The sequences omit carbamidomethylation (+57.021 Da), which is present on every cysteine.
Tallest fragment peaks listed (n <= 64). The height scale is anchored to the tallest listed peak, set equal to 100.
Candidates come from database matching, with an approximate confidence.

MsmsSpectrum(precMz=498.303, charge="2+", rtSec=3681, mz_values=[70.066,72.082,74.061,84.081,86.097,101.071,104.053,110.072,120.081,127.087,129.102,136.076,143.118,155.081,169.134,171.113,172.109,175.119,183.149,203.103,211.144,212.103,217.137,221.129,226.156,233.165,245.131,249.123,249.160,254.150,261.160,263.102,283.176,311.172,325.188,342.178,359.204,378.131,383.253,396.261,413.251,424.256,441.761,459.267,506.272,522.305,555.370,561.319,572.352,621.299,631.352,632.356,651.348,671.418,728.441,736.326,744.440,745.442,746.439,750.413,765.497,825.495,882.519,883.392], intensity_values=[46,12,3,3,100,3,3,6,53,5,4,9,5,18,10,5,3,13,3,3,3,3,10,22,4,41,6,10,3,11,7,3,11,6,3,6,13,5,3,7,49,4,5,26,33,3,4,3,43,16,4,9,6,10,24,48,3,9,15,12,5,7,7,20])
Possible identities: {"LGPGVIGNLR": "almost certain, 99%"}
Molecular formula: C44H78N14O12 | Monoisotopic mass: 994.5924 Da | Matched intensity: 49% | Bonds covered: 7 of 9 | Measured neutral mass: 994.591 Da | Order not fixed by the main ion series: G7-L9
Ions assigned:
175.12 y1 +R
459.27 y4 +GNL
572.35 y5 +I
671.42 y6 +V
728.44 y7 +G
825.50 y8 +P
413.25 y8^2
882.52 y9 +G
441.76 y9^2
171.11 b2 +LG
325.19 b4 +PG
424.26 b5 +V
143.12 a2
396.26 a5
127.09 int. GP-28
155.08 int. GP
212.10 int. GPG
254.15 int. PGV
311.17 int. GPGV
70.07 imm P
72.08 imm V
86.10 imm L/I

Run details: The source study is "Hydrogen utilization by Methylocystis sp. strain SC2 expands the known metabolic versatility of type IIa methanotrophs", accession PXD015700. The sample was taken from Methylocystis hydrogenophila. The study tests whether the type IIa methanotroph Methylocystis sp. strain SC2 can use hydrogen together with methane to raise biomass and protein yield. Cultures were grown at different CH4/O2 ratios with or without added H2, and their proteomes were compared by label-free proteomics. The sample: strain: SC2; material: cells. enzyme=trypsin. Data were collected on Q Exactive.